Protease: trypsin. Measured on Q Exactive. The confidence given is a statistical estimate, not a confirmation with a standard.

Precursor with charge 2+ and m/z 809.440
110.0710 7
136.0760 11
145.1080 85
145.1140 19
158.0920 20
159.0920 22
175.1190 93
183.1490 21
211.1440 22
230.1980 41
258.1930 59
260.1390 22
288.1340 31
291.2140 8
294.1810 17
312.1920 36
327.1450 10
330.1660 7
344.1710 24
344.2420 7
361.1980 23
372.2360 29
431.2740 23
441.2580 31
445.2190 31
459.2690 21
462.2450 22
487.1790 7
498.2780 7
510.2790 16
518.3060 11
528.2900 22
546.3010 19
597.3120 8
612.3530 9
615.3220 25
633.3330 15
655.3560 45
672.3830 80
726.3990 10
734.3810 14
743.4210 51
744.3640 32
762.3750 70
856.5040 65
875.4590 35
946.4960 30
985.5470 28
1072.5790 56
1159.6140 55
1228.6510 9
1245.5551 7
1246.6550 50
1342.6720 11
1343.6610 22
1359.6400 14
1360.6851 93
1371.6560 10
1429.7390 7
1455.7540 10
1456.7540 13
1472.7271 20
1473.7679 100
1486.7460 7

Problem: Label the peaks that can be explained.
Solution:
tag ion 145.1080
y1-NH3+ 158.0920
imm. W 159.0920
y1+ 175.1190
int PI-CO 183.1490
int PI 211.1440
a1+ 230.1980
b1+ 258.1930
int TW-CO 260.1390
int TW 288.1340
int PIT-H2O 294.1810
int PIT 312.1920
int SEL 330.1660
y2-NH3+ 344.1710
a2+ 344.2420
y2+ 361.1980
b2+ 372.2360
a3+ 431.2740
b3-H2O+ 441.2580
y3-NH3+ 445.2190
b3+ 459.2690
y3+ 462.2450
a4+ 518.3060
b4-H2O+ 528.2900
b4+ 546.3010
b5-H2O+ 615.3220
b5+ 633.3330
y5-NH3+ 655.3560
y5+ 672.3830
y6-NH3+ 726.3990
a6+ 734.3810
y6+ 743.4210
b6-H2O+ 744.3640
b6+ 762.3750
y7+ 856.5040
b7+ 875.4590
b8+ 946.4960
y8+ 985.5470
y9+ 1072.5790
y10+ 1159.6140
y12-H2O+ 1342.6720
y12-NH3+ 1343.6610
y12+ 1360.6851

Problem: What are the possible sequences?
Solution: {"[iTRAQ4plex]-LNSSSELAPITWR": "confident, 99%"}

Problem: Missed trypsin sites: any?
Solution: No missed sites.